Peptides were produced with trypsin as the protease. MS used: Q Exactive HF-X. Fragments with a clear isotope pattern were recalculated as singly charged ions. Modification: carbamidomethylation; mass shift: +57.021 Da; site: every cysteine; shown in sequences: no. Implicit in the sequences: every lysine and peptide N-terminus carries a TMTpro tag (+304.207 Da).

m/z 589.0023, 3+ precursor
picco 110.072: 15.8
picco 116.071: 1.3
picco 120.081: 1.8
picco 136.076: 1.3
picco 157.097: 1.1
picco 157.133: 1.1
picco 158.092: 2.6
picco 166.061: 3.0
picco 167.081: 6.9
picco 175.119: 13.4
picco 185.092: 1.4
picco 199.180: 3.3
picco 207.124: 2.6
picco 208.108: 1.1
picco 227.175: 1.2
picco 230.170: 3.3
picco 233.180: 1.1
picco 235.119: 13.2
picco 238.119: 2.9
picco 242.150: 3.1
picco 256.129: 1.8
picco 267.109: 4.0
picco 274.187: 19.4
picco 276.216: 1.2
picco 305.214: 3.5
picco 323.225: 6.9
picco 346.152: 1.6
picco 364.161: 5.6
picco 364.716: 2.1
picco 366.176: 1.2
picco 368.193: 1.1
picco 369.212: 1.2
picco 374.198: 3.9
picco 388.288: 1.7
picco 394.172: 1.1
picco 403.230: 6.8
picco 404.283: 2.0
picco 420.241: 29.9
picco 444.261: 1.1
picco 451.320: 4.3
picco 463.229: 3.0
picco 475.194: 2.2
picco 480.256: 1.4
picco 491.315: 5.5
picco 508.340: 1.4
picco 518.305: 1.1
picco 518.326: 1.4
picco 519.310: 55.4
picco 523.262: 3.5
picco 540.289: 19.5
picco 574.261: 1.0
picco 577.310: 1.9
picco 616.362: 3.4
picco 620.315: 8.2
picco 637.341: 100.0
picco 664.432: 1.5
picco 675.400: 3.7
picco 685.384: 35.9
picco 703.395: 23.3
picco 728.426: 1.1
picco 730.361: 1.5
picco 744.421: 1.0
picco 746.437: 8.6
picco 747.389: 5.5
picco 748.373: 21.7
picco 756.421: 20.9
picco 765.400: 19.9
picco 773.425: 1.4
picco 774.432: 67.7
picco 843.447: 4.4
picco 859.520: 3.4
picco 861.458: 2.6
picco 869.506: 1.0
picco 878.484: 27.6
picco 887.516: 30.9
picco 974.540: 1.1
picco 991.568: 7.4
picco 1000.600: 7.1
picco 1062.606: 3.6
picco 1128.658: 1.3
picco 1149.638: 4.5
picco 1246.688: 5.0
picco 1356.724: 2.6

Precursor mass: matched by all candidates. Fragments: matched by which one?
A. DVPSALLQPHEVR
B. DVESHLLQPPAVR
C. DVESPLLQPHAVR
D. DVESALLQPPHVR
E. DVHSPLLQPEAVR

Pick A, DVPSALLQPHEVR.

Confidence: 99%
Marked peaks:
immonium H: 110.072
internal PS-CO: 157.097
y1-NH3: 158.092
internal PS-H2O: 167.081
y1: 175.119
internal PS: 185.092
internal LL-CO: 199.180
internal PH-CO: 207.124
internal LL: 227.175
internal PH: 235.119
internal PSA-H2O: 238.119
internal LQ: 242.150
internal PSA: 256.129
internal HE: 267.109
y2: 274.187
tag ion: 305.214
internal PHE-H2O: 346.152
internal PHE: 364.161
internal HEV: 366.176
internal PSAL: 369.212
y6-H2O 2+: 374.198
y3: 403.230
b1: 420.241
internal PHEV: 463.229
a2: 491.315
b2: 519.310
y4-NH3: 523.262
y4: 540.289
b3: 616.362
y5-NH3: 620.315
y5: 637.341
a4: 675.400
b4-H2O: 685.384
b4: 703.395
a5: 746.437
y6-H2O: 747.389
y6-NH3: 748.373
b5-H2O: 756.421
y6: 765.400
b5: 774.432
a6: 859.520
y7-NH3: 861.458
b6-H2O: 869.506
y7: 878.484
b6: 887.516
y8-NH3: 974.540
y8: 991.568
b7: 1000.600
y9: 1062.606
b8: 1128.658
y10: 1149.638
y11: 1246.688